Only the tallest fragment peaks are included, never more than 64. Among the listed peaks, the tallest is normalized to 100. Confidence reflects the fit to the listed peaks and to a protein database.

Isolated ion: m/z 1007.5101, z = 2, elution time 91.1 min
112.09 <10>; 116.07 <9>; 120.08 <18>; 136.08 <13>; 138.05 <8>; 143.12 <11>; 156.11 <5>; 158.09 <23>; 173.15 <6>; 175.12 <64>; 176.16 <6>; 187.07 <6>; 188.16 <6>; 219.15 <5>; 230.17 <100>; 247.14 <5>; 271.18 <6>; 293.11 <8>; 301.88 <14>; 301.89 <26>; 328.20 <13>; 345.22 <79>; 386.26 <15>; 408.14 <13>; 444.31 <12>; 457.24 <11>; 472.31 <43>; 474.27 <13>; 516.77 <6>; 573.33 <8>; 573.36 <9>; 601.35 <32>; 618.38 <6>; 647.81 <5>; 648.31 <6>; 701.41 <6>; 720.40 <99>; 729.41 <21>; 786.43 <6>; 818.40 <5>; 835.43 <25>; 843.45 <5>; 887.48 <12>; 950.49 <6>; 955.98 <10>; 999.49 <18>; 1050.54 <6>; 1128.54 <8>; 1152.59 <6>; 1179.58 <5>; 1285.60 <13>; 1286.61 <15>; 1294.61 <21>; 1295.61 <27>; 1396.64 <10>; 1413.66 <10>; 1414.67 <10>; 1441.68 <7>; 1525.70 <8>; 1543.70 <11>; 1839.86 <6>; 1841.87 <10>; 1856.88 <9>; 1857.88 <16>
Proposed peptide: NK(+229.16)EQGTYEDFVEGLR [99%]
Elemental formula: C85[13C]4H137N22[15N]O30 | Precursor mass error: +2.5 ppm | Bond coverage: 13 of 14 | Protein: Myosin light chain 4 (Myl4, P09541) | Location: 122-136 | Species: Mus musculus | Order taken from the database: G13-L14
Assigned peaks: cleaved tag = 230.17 | y6 = 720.40 | y3 = 345.22 | y1 = 175.12 | b2 = 472.31 | b3 = 601.35 | b9 iso1 = 1295.61 | y7 = 835.43 | y1-NH3 = 158.09 | b9 = 1294.61 | b4 = 729.41 | Imm-F = 120.08 | y11 iso1 = 1286.61 | y4 = 474.27 | y11 = 1285.60 | y3-NH3 = 328.20 | internal YED = 408.14 | Imm-Y = 136.08 | a2 = 444.31 | b6 = 887.48 | y4-NH3 = 457.24 | Imm-R-NH3 = 112.09 | y12-NH3 = 1396.64 | y12 iso1 = 1414.67 | y12 = 1413.66 | a3 = 573.36 | y5 = 573.33 | internal YE = 293.11 | b10 = 1441.68 | internal EG = 187.07 | y2-NH3 = 271.18 | a4 = 701.41 | b9++ iso1 = 648.31 | b5 = 786.43 | y14++ = 950.49 | b7 = 1050.54 | b7-H2O++ = 516.77 | y7-NH3 = 818.40 | b8 = 1179.58 | b9++ = 647.81 | internal FV-CO = 219.15 | internal FV = 247.14

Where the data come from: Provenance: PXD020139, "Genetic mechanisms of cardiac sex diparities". The sample is from Mus musculus. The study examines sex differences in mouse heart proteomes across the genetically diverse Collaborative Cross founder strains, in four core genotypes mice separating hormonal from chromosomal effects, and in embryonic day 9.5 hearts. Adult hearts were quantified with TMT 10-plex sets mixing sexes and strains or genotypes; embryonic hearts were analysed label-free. Hearts lysed with or without subcellular fractionation, reduced (TCEP), alkylated (CAM), methanol/chloroform precipitated, trypsin digested, TMT 10-plex labelled (adult) or label-free (e9.5), StageTip or high-pH reversed-phase fractionated into 10 fractions, LC-MS/MS on Q Exactive HF. Conditions of this sample: material: heart; mixed conditions: sexes and strains or genotypes in one TMT set; fraction: 3. The protease used was trypsin. Instrument: Q Exactive HF; fragmentation: HCD.